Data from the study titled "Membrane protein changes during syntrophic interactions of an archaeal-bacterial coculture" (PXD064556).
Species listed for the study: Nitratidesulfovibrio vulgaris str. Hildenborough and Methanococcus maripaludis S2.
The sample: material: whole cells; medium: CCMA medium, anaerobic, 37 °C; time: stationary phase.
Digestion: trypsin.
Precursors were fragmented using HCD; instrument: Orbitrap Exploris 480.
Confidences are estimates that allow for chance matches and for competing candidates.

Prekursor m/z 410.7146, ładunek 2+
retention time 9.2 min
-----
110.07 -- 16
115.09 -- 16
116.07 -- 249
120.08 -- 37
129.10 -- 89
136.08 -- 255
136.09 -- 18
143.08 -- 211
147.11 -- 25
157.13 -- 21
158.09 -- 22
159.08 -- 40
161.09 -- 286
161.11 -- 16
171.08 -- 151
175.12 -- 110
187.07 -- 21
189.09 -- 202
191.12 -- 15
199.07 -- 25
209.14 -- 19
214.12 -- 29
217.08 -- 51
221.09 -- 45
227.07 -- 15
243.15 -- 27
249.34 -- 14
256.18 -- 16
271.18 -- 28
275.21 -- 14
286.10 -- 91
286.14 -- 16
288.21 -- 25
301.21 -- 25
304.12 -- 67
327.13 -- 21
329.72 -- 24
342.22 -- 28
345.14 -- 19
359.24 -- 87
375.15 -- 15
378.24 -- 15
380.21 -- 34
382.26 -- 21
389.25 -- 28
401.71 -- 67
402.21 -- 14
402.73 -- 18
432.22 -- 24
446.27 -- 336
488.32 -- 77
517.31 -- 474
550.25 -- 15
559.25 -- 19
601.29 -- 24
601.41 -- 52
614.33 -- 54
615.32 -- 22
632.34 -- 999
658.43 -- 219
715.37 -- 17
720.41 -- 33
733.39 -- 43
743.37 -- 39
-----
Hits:
1) STDASALR - 0.99
PTMs: none | Elemental formula: C32H57N11O14 | Calculated mass: 819.4086 Da | Mass error: +7.3 ppm | Matched intensity: 63% | Bonds covered: 7 of 7 | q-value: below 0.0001 | Protein's organism: Nitratidesulfovibrio vulgaris | Neutral mass: 819.415 Da
Marked peaks:
y6: 632.34
y5: 517.31
y4: 446.27
a2: 161.09
b2: 189.09
b2-H2O: 171.08
y1: 175.12
b3-H2O: 286.10
y3: 359.24
b3: 304.12
p-H2O++: 401.71
y6-H2O: 614.33
internal-TD: 217.08
y7: 733.39
internal-AS: 159.08
y3-NH3: 342.22
y2-NH3: 271.18
y2: 288.21
internal-TD-H2O: 199.07
y6-NH3: 615.32
y1-NH3: 158.09
internal-DA: 187.07
internal-DASA: 345.14
y7-H2O: 715.37
Another precursor seems to contribute: YGLVNKK, charge 2, m/z 411.25; its peaks: y1 147.11, b2 221.09, y3 389.25, y4 488.32, y5 601.41, y6 658.43